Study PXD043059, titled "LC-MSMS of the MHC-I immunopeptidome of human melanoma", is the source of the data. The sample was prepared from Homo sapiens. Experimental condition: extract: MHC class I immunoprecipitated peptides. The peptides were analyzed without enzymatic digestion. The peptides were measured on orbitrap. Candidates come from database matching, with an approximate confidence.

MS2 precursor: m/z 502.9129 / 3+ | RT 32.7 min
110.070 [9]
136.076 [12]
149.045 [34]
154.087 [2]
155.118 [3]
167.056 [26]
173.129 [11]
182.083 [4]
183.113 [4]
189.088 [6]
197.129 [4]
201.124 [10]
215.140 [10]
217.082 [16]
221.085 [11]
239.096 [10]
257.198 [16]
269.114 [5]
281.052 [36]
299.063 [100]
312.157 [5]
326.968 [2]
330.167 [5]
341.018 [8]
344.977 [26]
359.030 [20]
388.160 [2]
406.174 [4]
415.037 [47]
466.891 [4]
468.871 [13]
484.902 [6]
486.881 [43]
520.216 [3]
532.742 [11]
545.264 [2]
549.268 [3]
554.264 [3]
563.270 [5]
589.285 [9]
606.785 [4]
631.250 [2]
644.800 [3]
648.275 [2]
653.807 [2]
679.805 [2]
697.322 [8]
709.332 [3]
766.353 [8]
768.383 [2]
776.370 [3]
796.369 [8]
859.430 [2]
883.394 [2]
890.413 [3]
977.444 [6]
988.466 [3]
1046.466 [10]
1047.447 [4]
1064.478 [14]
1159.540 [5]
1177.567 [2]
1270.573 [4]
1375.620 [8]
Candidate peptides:
  LSEISSNKQNHSY (very high, 99%)
Mods: none
Elemental formula: C63H99N19O24
Monoisotopic mass: 1505.7110 Da
Backbone bonds with an ion: 12 of 12
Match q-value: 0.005
Protein match: CAP-Gly domain-containing linker protein 4 (CLIP4, Q8N3C7)
Protein positions: 561-573
Species: Homo sapiens
Measured neutral mass: 1505.717 Da
Residues whose order the peaks leave open: none
Assignments: 110.07 Imm-H | 136.08 Imm-Y | 173.13 a2 | 182.08 y1 | 183.11 b2-H2O | 201.12 b2 | 269.11 y2 | 312.16 b3-H2O | 330.17 b3 | 388.16 y3-H2O | 406.17 y3 | 520.22 y4 | 532.74 y9^2 | 589.29 y10^2 | 631.25 y5-NH3 | 644.80 y11-H2O^2 | 648.28 y5 | 653.81 y11^2 | 697.32 y12^2 | 776.37 y6 | 890.41 y7 | 977.44 y8 | 1046.47 y9-H2O | 1047.45 y9-NH3 | 1064.48 y9 | 1177.57 y10 | 1375.62 y12-H2O